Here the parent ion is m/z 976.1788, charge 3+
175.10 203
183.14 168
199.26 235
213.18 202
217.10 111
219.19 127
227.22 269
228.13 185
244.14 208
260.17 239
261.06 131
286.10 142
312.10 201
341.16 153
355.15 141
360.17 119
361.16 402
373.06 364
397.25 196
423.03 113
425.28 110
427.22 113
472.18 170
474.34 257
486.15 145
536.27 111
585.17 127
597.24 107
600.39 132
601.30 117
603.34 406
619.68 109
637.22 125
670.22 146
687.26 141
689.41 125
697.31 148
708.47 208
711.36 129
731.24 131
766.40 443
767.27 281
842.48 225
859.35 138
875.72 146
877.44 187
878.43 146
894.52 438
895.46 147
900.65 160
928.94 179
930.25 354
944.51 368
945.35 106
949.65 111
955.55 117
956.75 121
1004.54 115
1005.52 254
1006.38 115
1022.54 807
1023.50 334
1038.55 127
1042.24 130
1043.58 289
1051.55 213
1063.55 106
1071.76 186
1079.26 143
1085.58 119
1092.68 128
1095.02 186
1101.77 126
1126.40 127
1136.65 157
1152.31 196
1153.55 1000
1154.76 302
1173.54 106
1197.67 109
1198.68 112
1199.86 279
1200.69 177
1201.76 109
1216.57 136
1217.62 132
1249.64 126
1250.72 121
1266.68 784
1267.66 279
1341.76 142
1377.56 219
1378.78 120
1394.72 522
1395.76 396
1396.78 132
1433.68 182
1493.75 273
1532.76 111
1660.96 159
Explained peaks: 260.17 -> y2+ +LK, 373.06 -> y3+ +I, 486.15 -> y4+ +I, 600.39 -> y5+ +N, 842.48 -> y7+ +LE, 955.55 -> y8+ +L, 1092.68 -> y9+ +H, 930.25 -> y15++, 1095.02 -> y18++ +SEL, 1152.31 -> y19++ +D, 1216.57 -> y20++ +E, 900.65 -> y23+++ +GPL, 227.22 -> b2+ +II, 355.15 -> y3-H2O+, 711.36 -> y6-H2O+
Call: IIGPLEDSELFNQDDFHLLENIILK with an M+1 precursor [65%]; IIGPLEDSELFN[Deamidated]QDDFHLLENIILK [10%]; IIGPLEDSELFNQ[Deamidated]DDFHLLENIILK [10%]
Protein: UDP-glucose:glycoprotein glucosyltransferase 1 (UGGT1, Q9NYU2)
Taxon: Homo sapiens
Measured neutral mass: 2925.515 Da (M+1 peak)

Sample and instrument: Organism: Homo sapiens. Recorded for this sample: material: skeletal muscle biopsy; clinical group: healthy (no neuromuscular disorder); extract: whole tissue protein lysate, tryptic digest. The digest was prepared with trypsin. The fragmentation method was HCD, and the measurements were made on Orbitrap Fusion Lumos. Fragment m/z values are accurate only to about 0.5.